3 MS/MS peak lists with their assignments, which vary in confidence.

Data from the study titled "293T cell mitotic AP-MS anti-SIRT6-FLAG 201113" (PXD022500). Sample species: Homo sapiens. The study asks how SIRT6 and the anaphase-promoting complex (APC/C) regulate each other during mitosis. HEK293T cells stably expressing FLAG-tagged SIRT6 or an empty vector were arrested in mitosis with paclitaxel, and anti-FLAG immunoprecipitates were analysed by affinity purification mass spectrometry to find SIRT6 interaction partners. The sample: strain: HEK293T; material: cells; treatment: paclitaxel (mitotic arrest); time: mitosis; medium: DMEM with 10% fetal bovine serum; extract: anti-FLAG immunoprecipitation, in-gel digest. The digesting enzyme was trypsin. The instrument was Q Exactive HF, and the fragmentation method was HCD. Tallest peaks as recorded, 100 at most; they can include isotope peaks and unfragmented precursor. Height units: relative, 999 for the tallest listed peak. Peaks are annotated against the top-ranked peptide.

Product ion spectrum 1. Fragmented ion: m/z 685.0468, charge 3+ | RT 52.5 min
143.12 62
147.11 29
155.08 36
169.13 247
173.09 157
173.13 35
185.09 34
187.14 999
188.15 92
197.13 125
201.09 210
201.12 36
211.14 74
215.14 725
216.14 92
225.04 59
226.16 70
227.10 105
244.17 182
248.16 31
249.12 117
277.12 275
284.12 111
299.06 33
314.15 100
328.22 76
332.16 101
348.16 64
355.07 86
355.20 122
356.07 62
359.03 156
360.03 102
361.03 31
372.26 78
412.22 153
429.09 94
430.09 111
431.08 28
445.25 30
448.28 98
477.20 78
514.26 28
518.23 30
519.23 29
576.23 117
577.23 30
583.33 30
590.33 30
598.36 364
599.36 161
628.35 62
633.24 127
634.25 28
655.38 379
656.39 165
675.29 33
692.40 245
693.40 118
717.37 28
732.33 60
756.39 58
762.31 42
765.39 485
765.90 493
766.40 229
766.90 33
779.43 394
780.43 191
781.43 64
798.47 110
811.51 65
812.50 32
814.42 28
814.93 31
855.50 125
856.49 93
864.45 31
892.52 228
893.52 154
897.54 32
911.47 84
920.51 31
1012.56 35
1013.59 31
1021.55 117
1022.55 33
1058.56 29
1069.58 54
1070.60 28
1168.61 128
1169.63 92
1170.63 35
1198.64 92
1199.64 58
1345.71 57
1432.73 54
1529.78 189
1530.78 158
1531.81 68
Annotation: 187.14 [a2], 215.14 [b2], 765.90 [y13^2+i], 765.39 [y13^2], 598.36 [y5], 766.40 [y13^2+2i], 1529.78 [y13], 244.17 [y2], 599.36 [y5+i], 1530.78 [y13+i], 855.50 [b8], 197.13 [b2-H2O], 355.20 [int PEK], 798.47 [y7], 332.16 [int PSF], 314.15 [int PSF-H2O], 216.14 [b2+i], 188.15 [a2+i], 1198.64 [y10], 372.26 [y3], 328.22 [b3], 226.16 [y2-H2O], 756.39 [y13-H2O^2], 1199.64 [y10+i], 1432.73 [y12], 766.90 [y13^2+3i], 897.54 [y8], 814.93 [y14^2], 147.11 [y1]
Matches: {"TLLPVPSFED[+57.0215]VSIPEKPK": "40%", "TLLPVPSFE[+57.0215]DVSIPEKPK": "20%", "TLLPVPSFEDVSIPE[+57.0215]KPK": "10%"}
Too few site-determining ions to place the modification firmly.

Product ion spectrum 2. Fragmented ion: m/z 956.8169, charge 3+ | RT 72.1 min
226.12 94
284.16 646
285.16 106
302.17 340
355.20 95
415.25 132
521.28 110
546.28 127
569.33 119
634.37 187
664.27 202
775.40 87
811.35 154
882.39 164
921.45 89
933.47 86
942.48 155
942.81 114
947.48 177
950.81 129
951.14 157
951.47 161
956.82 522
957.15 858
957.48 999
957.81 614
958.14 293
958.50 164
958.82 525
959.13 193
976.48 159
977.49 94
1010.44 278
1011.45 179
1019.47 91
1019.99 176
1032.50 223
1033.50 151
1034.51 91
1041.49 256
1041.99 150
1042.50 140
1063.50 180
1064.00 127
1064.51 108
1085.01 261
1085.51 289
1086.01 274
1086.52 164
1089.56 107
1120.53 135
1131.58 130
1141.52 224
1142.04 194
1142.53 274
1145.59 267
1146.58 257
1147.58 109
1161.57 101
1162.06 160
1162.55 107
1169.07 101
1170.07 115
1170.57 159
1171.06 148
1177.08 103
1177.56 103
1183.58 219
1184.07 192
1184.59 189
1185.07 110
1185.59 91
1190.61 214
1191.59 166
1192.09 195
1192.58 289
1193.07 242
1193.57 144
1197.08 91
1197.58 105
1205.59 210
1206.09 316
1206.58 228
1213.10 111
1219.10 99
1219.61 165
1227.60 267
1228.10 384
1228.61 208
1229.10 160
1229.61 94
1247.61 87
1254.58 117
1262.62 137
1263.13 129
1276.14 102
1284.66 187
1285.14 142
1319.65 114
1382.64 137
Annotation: 284.16 [b3-H2O], 1228.10 [y22^2+i], 302.17 [b3], 1085.51 [y19^2+i], 1086.01 [y19^2+2i], 1227.60 [y22^2], 1085.01 [y19^2], 1041.49 [y18^2], 1190.61 [y10], 1228.61 [y22^2+2i], 1086.52 [y19^2+3i], 951.47 [precursor-H2O^3+2i], 1229.10 [y22^2+3i], 976.48 [y8], 951.14 [precursor-H2O^3+i], 1041.99 [y18^2+i], 1042.50 [y18^2+2i], 415.25 [b4], 950.81 [precursor-H2O^3], 546.28 [y4], 569.33 [b6-H2O], 1319.65 [y11], 1089.56 [y9], 285.16 [b3-H2O+i], 977.49 [y8+i]
Matches: {"TSIIATISPASLNLEETLSTLEYAHR plus a calcium ion in place of two protons (+37.947 Da), site not determined": "90%"}

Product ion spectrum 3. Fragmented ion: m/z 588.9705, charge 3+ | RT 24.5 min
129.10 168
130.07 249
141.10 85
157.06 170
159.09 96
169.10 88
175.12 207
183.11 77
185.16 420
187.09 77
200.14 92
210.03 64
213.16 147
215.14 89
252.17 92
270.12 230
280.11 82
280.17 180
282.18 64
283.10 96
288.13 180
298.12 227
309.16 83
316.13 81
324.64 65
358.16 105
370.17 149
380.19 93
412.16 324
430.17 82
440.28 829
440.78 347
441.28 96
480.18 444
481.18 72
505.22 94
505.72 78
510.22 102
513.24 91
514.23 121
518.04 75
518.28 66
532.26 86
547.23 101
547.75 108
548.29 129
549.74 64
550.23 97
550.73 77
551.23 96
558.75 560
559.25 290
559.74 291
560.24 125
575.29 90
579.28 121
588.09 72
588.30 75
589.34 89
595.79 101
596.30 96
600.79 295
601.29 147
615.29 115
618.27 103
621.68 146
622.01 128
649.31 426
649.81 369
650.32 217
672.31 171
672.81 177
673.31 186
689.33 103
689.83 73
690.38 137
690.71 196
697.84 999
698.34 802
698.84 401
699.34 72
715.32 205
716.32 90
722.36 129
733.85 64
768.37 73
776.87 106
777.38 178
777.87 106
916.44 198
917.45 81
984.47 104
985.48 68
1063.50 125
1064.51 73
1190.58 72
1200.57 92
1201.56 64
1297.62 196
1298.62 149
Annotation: 697.84 [y11^2], 698.34 [y11^2+i], 649.31 [y10^2], 185.16 [a2], 698.84 [y11^2+2i], 649.81 [y10^2+i], 600.79 [y9^2], 650.32 [y10^2+2i], 175.12 [y1], 916.44 [y7], 1297.62 [y10], 777.38 [y13^2+i], 1298.62 [y10+i], 213.16 [b2], 601.29 [y9^2+i], 722.36 [y6], 1063.50 [y8], 776.87 [y13^2], 777.87 [y13^2+2i], 689.33 [y11-NH3^2], 1200.57 [y9], 575.29 [y5], 532.26 [y8^2], 917.45 [y7+i], 689.83 [y11-NH3^2+i], 768.37 [y13-NH3^2], 699.34 [y11^2+3i], 1201.56 [y9+i], 282.18 [b3-H2O]
Matches: {"VLSAPPHFH[+57.0215]FGQTNR": "90%"}